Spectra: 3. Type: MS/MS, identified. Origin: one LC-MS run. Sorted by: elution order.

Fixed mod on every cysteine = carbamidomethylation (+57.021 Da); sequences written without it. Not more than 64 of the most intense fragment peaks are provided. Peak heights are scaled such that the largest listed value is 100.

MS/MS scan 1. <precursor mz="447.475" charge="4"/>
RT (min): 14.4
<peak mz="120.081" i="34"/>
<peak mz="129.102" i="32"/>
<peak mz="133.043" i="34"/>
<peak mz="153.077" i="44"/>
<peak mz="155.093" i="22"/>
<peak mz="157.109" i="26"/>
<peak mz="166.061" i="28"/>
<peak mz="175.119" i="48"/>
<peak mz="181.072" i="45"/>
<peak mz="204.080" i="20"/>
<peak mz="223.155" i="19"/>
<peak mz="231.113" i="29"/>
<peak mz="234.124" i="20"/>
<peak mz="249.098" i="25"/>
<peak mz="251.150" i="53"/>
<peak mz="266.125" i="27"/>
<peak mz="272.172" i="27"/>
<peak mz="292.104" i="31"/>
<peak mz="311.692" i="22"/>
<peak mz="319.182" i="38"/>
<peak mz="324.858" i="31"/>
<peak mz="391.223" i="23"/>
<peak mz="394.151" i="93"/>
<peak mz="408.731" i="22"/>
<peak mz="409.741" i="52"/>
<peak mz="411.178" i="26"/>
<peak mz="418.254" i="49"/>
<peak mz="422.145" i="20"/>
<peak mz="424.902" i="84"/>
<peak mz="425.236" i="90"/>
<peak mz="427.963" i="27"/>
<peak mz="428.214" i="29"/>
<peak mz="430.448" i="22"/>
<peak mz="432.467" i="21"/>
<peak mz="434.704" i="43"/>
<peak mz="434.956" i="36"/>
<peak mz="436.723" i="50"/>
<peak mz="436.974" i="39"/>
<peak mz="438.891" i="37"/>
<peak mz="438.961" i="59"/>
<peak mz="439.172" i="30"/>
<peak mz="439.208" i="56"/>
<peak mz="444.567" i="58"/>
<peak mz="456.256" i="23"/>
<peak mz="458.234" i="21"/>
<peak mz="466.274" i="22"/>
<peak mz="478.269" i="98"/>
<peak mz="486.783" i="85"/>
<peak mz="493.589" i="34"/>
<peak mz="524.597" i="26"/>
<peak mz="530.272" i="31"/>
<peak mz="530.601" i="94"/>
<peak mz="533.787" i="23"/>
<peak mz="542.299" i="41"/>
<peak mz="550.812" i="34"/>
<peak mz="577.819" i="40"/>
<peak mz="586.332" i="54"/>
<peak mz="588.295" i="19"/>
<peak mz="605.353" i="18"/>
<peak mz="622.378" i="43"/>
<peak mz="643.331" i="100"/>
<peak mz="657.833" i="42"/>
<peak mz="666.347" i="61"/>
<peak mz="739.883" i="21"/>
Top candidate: [+43.0058]-HQFCAQHGRPPRPR
Confidence: 99%
Source protein: Ubiquitin-like modifier-activating enzyme 1 (UBA1, P22314) | Protein positions: 337-350 | Residues whose order the peaks leave open: G8-R9, P10-R12
Annotated peaks:
<peak mz="120.081" i="34"/> [imm(F)]
<peak mz="129.102" i="32"/> [unknown]
<peak mz="133.043" i="34"/> [imm(C(cam))]
<peak mz="153.077" i="44"/> [a1]
<peak mz="155.093" i="22"/> [unknown]
<peak mz="157.109" i="26"/> [y1-H2O]
<peak mz="166.061" i="28"/> [unknown]
<peak mz="175.119" i="48"/> [y1]
<peak mz="181.072" i="45"/> [b1]
<peak mz="204.080" i="20"/> [unknown]
<peak mz="223.155" i="19"/> [unknown]
<peak mz="231.113" i="29"/> [unknown]
<peak mz="234.124" i="20"/> [unknown]
<peak mz="249.098" i="25"/> [unknown]
<peak mz="251.150" i="53"/> [unknown]
<peak mz="266.125" i="27"/> [internal-QH]
<peak mz="272.172" i="27"/> [y2]
<peak mz="292.104" i="31"/> [b2-NH3]
<peak mz="311.692" i="22"/> [y5 2+]
<peak mz="319.182" i="38"/> [unknown]
<peak mz="324.858" i="31"/> [y8 3+]
<peak mz="391.223" i="23"/> [y10 3+]
<peak mz="394.151" i="93"/> [unknown]
<peak mz="408.731" i="22"/> [unknown]
<peak mz="409.741" i="52"/> [y7-NH3 2+]
<peak mz="411.178" i="26"/> [unknown]
<peak mz="418.254" i="49"/> [y7 2+]
<peak mz="422.145" i="20"/> [unknown]
<peak mz="424.902" i="84"/> [unknown]
<peak mz="425.236" i="90"/> [unknown]
<peak mz="427.963" i="27"/> [unknown]
<peak mz="428.214" i="29"/> [unknown]
<peak mz="430.448" i="22"/> [unknown]
<peak mz="432.467" i="21"/> [unknown]
<peak mz="434.704" i="43"/> [unknown]
<peak mz="434.956" i="36"/> [unknown]
<peak mz="436.723" i="50"/> [unknown]
<peak mz="436.974" i="39"/> [unknown]
<peak mz="438.891" i="37"/> [unknown]
<peak mz="438.961" i="59"/> [unknown]
<peak mz="439.172" i="30"/> [b3-NH3]
<peak mz="439.208" i="56"/> [unknown]
<peak mz="444.567" i="58"/> [y11 3+]
<peak mz="456.256" i="23"/> [unknown]
<peak mz="458.234" i="21"/> [unknown]
<peak mz="466.274" i="22"/> [unknown]
<peak mz="478.269" i="98"/> [y8-NH3 2+]
<peak mz="486.783" i="85"/> [y8 2+]
<peak mz="493.589" i="34"/> [y12 3+]
<peak mz="524.597" i="26"/> [unknown]
<peak mz="530.272" i="31"/> [unknown]
<peak mz="530.601" i="94"/> [unknown]
<peak mz="533.787" i="23"/> [unknown]
<peak mz="542.299" i="41"/> [y9-NH3 2+]
<peak mz="550.812" i="34"/> [y9 2+]
<peak mz="577.819" i="40"/> [y10-NH3 2+]
<peak mz="586.332" i="54"/> [y10 2+]
<peak mz="588.295" i="19"/> [unknown]
<peak mz="605.353" i="18"/> [y5-NH3]
<peak mz="622.378" i="43"/> [y5]
<peak mz="643.331" i="100"/> [unknown]
<peak mz="657.833" i="42"/> [y11-NH3 2+]
<peak mz="666.347" i="61"/> [y11 2+]
<peak mz="739.883" i="21"/> [y12 2+]

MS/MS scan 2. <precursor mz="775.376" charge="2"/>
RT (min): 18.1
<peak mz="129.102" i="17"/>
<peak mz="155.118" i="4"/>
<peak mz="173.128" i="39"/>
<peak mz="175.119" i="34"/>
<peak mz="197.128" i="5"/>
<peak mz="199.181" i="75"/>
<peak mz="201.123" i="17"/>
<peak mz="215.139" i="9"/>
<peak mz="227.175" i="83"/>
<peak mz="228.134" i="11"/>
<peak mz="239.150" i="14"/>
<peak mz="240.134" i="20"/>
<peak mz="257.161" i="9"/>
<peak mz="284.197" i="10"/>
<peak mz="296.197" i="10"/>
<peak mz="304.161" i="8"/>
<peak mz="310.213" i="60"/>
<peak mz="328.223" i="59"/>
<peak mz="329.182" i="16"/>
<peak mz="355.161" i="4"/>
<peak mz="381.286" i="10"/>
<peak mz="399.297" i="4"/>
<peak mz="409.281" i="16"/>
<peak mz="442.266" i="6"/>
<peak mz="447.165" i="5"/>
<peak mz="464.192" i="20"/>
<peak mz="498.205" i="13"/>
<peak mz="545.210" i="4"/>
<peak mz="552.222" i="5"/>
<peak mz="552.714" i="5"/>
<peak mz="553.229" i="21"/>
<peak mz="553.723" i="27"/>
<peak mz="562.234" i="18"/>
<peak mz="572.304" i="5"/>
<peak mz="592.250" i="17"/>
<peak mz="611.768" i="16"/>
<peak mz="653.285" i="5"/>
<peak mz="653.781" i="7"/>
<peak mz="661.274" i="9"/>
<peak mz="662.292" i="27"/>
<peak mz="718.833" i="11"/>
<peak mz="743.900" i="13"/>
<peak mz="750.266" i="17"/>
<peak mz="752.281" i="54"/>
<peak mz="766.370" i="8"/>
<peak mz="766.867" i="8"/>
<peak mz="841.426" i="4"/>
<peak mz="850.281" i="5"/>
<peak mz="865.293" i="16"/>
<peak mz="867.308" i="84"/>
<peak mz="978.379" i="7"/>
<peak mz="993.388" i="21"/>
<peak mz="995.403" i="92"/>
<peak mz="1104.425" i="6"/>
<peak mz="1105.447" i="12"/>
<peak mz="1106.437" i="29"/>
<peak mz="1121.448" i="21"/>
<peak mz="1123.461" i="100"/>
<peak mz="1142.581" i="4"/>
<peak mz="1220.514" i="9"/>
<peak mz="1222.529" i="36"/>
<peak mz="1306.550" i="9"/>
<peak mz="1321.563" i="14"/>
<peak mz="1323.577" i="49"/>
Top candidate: LLTVQKDCQCER
Confidence: 99%
Source protein: Granzyme H (GZMH, P20718) | Protein positions: 163-174 | Residues whose order the peaks leave open: none
Annotated peaks:
<peak mz="129.102" i="17"/> [unknown]
<peak mz="155.118" i="4"/> [unknown]
<peak mz="173.128" i="39"/> [internal-TV-CO]
<peak mz="175.119" i="34"/> [y1]
<peak mz="197.128" i="5"/> [internal-LT-H2O]
<peak mz="199.181" i="75"/> [a2]
<peak mz="201.123" i="17"/> [internal-TV]
<peak mz="215.139" i="9"/> [internal-LT]
<peak mz="227.175" i="83"/> [b2]
<peak mz="228.134" i="11"/> [internal-VQ]
<peak mz="239.150" i="14"/> [unknown]
<peak mz="240.134" i="20"/> [unknown]
<peak mz="257.161" i="9"/> [internal-QK]
<peak mz="284.197" i="10"/> [unknown]
<peak mz="296.197" i="10"/> [unknown]
<peak mz="304.161" i="8"/> [y2]
<peak mz="310.213" i="60"/> [b3-H2O]
<peak mz="328.223" i="59"/> [b3]
<peak mz="329.182" i="16"/> [internal-TVQ]
<peak mz="355.161" i="4"/> [unknown]
<peak mz="381.286" i="10"/> [unknown]
<peak mz="399.297" i="4"/> [unknown]
<peak mz="409.281" i="16"/> [b4-H2O]
<peak mz="442.266" i="6"/> [internal-LTVQ]
<peak mz="447.165" i="5"/> [y3-NH3]
<peak mz="464.192" i="20"/> [y3]
<peak mz="498.205" i="13"/> [y7 2+]
<peak mz="545.210" i="4"/> [unknown]
<peak mz="552.222" i="5"/> [unknown]
<peak mz="552.714" i="5"/> [unknown]
<peak mz="553.229" i="21"/> [y8-H2O 2+]
<peak mz="553.723" i="27"/> [y8-NH3 2+]
<peak mz="562.234" i="18"/> [y8 2+]
<peak mz="572.304" i="5"/> [unknown]
<peak mz="592.250" i="17"/> [y4]
<peak mz="611.768" i="16"/> [y9 2+]
<peak mz="653.285" i="5"/> [y10-H2O 2+]
<peak mz="653.781" i="7"/> [y10-NH3 2+]
<peak mz="661.274" i="9"/> [unknown]
<peak mz="662.292" i="27"/> [y10 2+]
<peak mz="718.833" i="11"/> [y11 2+]
<peak mz="743.900" i="13"/> [unknown]
<peak mz="750.266" i="17"/> [unknown]
<peak mz="752.281" i="54"/> [y5]
<peak mz="766.370" i="8"/> [parent-H2O 2+]
<peak mz="766.867" i="8"/> [parent-NH3 2+]
<peak mz="841.426" i="4"/> [unknown]
<peak mz="850.281" i="5"/> [y6-NH3]
<peak mz="865.293" i="16"/> [unknown]
<peak mz="867.308" i="84"/> [y6]
<peak mz="978.379" i="7"/> [y7-NH3]
<peak mz="993.388" i="21"/> [unknown]
<peak mz="995.403" i="92"/> [y7]
<peak mz="1104.425" i="6"/> [unknown]
<peak mz="1105.447" i="12"/> [y8-H2O]
<peak mz="1106.437" i="29"/> [y8-NH3]
<peak mz="1121.448" i="21"/> [unknown]
<peak mz="1123.461" i="100"/> [y8]
<peak mz="1142.581" i="4"/> [unknown]
<peak mz="1220.514" i="9"/> [unknown]
<peak mz="1222.529" i="36"/> [y9]
<peak mz="1306.550" i="9"/> [y10-NH3]
<peak mz="1321.563" i="14"/> [unknown]
<peak mz="1323.577" i="49"/> [y10]

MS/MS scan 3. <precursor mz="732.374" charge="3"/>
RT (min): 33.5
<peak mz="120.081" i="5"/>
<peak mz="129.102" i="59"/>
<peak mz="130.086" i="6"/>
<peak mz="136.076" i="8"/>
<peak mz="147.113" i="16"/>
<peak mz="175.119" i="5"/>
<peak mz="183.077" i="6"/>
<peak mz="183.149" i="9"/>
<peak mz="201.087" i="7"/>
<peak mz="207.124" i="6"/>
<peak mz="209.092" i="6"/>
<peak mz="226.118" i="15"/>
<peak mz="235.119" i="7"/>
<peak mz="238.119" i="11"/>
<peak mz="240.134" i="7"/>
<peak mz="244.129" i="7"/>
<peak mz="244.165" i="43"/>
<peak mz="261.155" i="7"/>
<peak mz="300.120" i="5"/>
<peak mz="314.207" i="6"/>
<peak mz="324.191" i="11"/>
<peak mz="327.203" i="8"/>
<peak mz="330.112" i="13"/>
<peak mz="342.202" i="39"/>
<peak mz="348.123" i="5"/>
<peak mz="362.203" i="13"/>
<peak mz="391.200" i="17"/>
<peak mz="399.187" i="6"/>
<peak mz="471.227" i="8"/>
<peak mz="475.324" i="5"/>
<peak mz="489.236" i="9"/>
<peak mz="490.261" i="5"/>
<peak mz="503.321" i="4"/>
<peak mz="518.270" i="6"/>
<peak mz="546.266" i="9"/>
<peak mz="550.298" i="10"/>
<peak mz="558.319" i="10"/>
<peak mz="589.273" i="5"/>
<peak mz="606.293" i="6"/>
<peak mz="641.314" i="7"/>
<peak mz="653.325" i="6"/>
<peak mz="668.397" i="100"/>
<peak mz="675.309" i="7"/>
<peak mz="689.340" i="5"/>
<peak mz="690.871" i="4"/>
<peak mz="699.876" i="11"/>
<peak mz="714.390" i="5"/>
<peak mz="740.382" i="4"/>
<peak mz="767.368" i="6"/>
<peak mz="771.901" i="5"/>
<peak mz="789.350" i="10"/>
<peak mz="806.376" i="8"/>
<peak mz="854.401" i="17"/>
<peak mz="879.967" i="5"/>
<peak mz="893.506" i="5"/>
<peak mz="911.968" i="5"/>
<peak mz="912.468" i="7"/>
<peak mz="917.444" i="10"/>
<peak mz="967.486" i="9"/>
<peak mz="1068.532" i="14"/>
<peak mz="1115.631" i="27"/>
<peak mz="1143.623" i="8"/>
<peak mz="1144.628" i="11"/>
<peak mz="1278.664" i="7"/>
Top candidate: [-17.0265]-QSLPHENKPLTLSNYQTNK
Confidence: 99%
Source protein: Cystatin-B (CSTB, P04080) | Protein positions: 71-89 | Residues whose order the peaks leave open: Q1-H5, P9-L10
Annotated peaks:
<peak mz="120.081" i="5"/> [unknown]
<peak mz="129.102" i="59"/> [y1-H2O]
<peak mz="130.086" i="6"/> [y1-NH3]
<peak mz="136.076" i="8"/> [imm(Y)]
<peak mz="147.113" i="16"/> [y1]
<peak mz="175.119" i="5"/> [unknown]
<peak mz="183.077" i="6"/> [unknown]
<peak mz="183.149" i="9"/> [unknown]
<peak mz="201.087" i="7"/> [unknown]
<peak mz="207.124" i="6"/> [unknown]
<peak mz="209.092" i="6"/> [unknown]
<peak mz="226.118" i="15"/> [unknown]
<peak mz="235.119" i="7"/> [unknown]
<peak mz="238.119" i="11"/> [unknown]
<peak mz="240.134" i="7"/> [unknown]
<peak mz="244.129" i="7"/> [y2-NH3]
<peak mz="244.165" i="43"/> [unknown]
<peak mz="261.155" i="7"/> [y2]
<peak mz="300.120" i="5"/> [unknown]
<peak mz="314.207" i="6"/> [unknown]
<peak mz="324.191" i="11"/> [unknown]
<peak mz="327.203" i="8"/> [unknown]
<peak mz="330.112" i="13"/> [unknown]
<peak mz="342.202" i="39"/> [unknown]
<peak mz="348.123" i="5"/> [unknown]
<peak mz="362.203" i="13"/> [y3]
<peak mz="391.200" i="17"/> [b4-H2O]
<peak mz="399.187" i="6"/> [unknown]
<peak mz="471.227" i="8"/> [unknown]
<peak mz="475.324" i="5"/> [unknown]
<peak mz="489.236" i="9"/> [unknown]
<peak mz="490.261" i="5"/> [y4]
<peak mz="503.321" i="4"/> [unknown]
<peak mz="518.270" i="6"/> [a5]
<peak mz="546.266" i="9"/> [b5]
<peak mz="550.298" i="10"/> [unknown]
<peak mz="558.319" i="10"/> [unknown]
<peak mz="589.273" i="5"/> [unknown]
<peak mz="606.293" i="6"/> [unknown]
<peak mz="641.314" i="7"/> [unknown]
<peak mz="653.325" i="6"/> [y5]
<peak mz="668.397" i="100"/> [unknown]
<peak mz="675.309" i="7"/> [b6]
<peak mz="689.340" i="5"/> [unknown]
<peak mz="690.871" i="4"/> [unknown]
<peak mz="699.876" i="11"/> [unknown]
<peak mz="714.390" i="5"/> [unknown]
<peak mz="740.382" i="4"/> [unknown]
<peak mz="767.368" i="6"/> [y6]
<peak mz="771.901" i="5"/> [b14 2+]
<peak mz="789.350" i="10"/> [b7]
<peak mz="806.376" i="8"/> [unknown]
<peak mz="854.401" i="17"/> [y7]
<peak mz="879.967" i="5"/> [unknown]
<peak mz="893.506" i="5"/> [unknown]
<peak mz="911.968" i="5"/> [unknown]
<peak mz="912.468" i="7"/> [unknown]
<peak mz="917.444" i="10"/> [b8]
<peak mz="967.486" i="9"/> [y8]
<peak mz="1068.532" i="14"/> [y9]
<peak mz="1115.631" i="27"/> [unknown]
<peak mz="1143.623" i="8"/> [unknown]
<peak mz="1144.628" i="11"/> [unknown]
<peak mz="1278.664" i="7"/> [y11]

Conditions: The sample under study is from Homo sapiens. Fragmentation = HCD.